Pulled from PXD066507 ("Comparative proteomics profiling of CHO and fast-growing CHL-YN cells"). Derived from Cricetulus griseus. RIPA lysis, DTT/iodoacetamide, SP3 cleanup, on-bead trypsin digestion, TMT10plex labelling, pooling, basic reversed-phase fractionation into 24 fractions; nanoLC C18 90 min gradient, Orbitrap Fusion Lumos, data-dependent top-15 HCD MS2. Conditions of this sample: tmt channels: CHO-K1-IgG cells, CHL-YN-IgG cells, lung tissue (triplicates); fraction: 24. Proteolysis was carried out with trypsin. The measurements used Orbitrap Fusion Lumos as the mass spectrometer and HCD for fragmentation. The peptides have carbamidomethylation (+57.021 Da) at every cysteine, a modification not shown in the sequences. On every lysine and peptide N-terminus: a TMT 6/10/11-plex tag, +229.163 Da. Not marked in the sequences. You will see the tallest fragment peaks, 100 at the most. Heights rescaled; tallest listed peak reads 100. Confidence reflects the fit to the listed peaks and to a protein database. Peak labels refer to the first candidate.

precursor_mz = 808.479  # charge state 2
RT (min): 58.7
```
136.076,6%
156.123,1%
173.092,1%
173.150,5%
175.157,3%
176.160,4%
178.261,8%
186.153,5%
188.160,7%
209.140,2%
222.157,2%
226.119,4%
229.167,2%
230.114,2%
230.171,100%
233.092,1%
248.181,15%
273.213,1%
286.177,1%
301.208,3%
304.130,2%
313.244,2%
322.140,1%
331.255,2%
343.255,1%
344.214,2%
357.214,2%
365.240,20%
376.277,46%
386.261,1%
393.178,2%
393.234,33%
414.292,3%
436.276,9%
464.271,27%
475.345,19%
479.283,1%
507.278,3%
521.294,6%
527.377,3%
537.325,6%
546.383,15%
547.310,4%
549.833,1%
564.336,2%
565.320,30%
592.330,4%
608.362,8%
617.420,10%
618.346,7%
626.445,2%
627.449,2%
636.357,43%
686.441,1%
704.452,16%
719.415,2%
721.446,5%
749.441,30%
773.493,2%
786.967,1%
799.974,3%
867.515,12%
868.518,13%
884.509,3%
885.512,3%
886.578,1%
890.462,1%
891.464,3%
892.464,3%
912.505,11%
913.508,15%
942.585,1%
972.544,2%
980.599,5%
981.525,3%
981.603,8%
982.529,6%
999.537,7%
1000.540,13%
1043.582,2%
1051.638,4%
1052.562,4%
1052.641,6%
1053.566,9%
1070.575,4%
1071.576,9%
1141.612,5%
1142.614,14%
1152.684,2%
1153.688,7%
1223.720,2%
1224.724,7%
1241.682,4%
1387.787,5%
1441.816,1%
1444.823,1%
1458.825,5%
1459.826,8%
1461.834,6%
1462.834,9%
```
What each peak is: {"376.28": "y1+", "475.35": "y2+", "546.38": "y3+", "617.42": "y4+", "704.45": "y5+", "867.52": "y6+", "980.60": "y7+", "1051.64": "y8+", "1152.68": "y9+", "1223.72": "y10+", "393.23": "b1+", "464.27": "b2+", "565.32": "b3+", "636.36": "b4+", "749.44": "b5+", "912.51": "b6+", "999.54": "b7+", "1070.58": "b8+", "1141.61": "b9+", "686.44": "y5-H2O+", "344.21": "y5-NH3++", "547.31": "b3-H2O+", "618.35": "b4-H2O+", "981.53": "b7-H2O+", "1052.56": "b8-H2O+", "365.24": "a1+", "436.28": "a2+", "537.33": "a3+", "608.36": "a4+", "721.45": "a5+", "884.51": "a6+", "173.09": "int AT", "230.11": "int SAA", "286.18": "int TAL", "304.13": "int YSA-H2O", "322.14": "int YSA", "357.21": "int ATAL", "393.18": "int YSAA", "136.08": "imm Y", "230.17": "cleaved tag", "868.52": "y6+ isotope", "885.51": "a6+ isotope"}
Assignment: YATALYSAAVK
Posterior probability: 99%
Calculated monoisotopic mass: 1614.9387 Da; Share of listed intensity explained: 68%; Bonds covered: 10 of 10; Stretches of unproven order: none